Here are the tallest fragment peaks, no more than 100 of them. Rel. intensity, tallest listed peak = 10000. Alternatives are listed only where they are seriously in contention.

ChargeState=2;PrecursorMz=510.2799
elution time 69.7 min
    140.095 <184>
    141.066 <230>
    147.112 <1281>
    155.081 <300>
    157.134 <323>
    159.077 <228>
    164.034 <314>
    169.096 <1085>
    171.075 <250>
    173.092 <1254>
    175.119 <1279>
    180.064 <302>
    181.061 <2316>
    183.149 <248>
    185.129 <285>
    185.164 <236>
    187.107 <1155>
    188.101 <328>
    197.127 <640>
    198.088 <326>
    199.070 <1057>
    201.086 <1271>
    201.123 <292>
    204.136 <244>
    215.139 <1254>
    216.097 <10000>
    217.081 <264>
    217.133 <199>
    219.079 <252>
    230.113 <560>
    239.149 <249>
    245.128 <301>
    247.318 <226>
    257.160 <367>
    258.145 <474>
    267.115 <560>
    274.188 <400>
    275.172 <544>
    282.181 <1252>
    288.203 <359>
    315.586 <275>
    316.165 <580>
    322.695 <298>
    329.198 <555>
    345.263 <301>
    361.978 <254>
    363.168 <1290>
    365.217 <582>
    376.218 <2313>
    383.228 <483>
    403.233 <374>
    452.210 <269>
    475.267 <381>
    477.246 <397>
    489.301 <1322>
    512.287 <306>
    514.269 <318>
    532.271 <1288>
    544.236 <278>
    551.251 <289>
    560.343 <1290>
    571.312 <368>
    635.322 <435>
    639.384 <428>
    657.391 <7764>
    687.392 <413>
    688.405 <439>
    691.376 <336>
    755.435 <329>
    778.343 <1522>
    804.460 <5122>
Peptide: SQFPALTQK (secure)
Modified residues: none
Elemental formula: C46H74N12O14
Theoretical neutral mass: 1018.5447 Da
Mass error: +0.5 ppm
Explained intensity: 65%
Protein: Cysteine desulfurase (B9G79_17370, A0A1Z3NCM2)
Location: 13-21
Assigned peaks: 147.11: y1, 275.17: y2, 376.22: y3, 489.30: y4, 560.34: y5, 657.39: y6, 329.20: y6(2+), 804.46: y7, 216.10: b2, 363.17: b3, 257.16: y2-18, 258.15: y2-17, 639.38: y6-18, 198.09: b2-18, 199.07: b2-17, 188.10: a2, 157.13: internal-AL-28, 169.10: internal-PA, 185.13: internal-AL, 197.13: internal-LT-18, 215.14: internal-LT, 217.13: internal-FP-28, 230.11: internal-TQ, 245.13: internal-FP, 282.18: internal-PAL, 316.17: internal-FPA, 383.23: internal-PALT

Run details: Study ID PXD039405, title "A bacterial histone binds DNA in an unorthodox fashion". Conditions of this sample: organism: Bdellovibrio bacteriovorus; material: cells; extract: whole cell extract; method: Q Exactive, HCD, 120 min gradient. Proteolysis was carried out with trypsin. Fragmentation: HCD.